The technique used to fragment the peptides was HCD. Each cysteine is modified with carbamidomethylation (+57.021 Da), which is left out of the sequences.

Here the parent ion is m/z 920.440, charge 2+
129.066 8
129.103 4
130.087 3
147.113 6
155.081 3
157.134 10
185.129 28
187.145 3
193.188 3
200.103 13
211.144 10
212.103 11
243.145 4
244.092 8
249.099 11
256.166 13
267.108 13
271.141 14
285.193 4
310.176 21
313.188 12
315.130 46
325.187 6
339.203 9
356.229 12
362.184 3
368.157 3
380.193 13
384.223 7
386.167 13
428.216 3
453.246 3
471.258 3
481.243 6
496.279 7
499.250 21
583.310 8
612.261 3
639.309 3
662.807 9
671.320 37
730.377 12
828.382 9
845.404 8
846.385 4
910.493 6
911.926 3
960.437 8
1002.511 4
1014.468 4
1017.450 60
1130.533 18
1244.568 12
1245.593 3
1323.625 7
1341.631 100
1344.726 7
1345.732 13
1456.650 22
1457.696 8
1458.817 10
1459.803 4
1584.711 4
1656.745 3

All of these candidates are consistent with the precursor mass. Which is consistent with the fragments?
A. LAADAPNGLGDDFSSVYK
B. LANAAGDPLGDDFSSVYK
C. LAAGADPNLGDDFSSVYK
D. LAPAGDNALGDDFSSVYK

Option C: LAAGADPNLGDDFSSVYK. Per candidate, the matched b and y ions number 13 for A, 11 for B, 20 for C and 12 for D.

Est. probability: 0.99
Interpreted peaks: 129.066 int AG; 129.103 y1-H2O; 130.087 y1-NH3; 147.113 y1; 157.134 a2; 185.129 b2; 200.103 int AAG; 212.103 int PN; 244.092 int GAD; 256.166 b3; 271.141 int AAGA; 285.193 a4; 310.176 y2; 313.188 b4; 315.130 int AGAD; 325.187 int PNL; 356.229 a5; 384.223 b5; 471.258 a6; 481.243 b6-H2O; 496.279 y4; 499.250 b6; 583.310 y5; 612.261 int PNLGDD; 662.807 y12-NH3^2; 671.320 y12^2; 730.377 y6; 828.382 y16^2; 845.404 y7; 911.926 precursor-NH3^2; 960.437 y8; 1017.450 y9; 1130.533 y10; 1244.568 y11; 1323.625 y12-H2O; 1341.631 y12; 1456.650 y13; 1584.711 y15